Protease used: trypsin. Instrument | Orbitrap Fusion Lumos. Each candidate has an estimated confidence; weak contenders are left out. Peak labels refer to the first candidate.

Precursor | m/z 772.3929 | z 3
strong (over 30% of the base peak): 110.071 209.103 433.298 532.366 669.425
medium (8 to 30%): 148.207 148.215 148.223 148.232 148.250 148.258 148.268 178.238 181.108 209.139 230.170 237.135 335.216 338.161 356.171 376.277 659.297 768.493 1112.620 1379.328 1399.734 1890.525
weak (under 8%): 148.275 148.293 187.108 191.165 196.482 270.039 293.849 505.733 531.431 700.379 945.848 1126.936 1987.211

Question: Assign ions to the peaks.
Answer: {"376.277": "y1", "433.298": "y2", "532.366": "y3", "669.425": "y4", "335.216": "y4(2+)", "768.493": "y5", "1112.620": "y9", "1399.734": "y12", "700.379": "y12(2+)", "209.103": "b2", "356.171": "b3", "659.297": "b6", "338.161": "b3-H2O", "181.108": "a2", "187.108": "int(SV)", "209.139": "int(VH-CO)", "237.135": "int(VH)", "110.071": "immonium H", "230.170": "intact tag"}

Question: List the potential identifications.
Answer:
1. HAFM(ox)GVASVESASGEAVHVGK(tmt) [firm]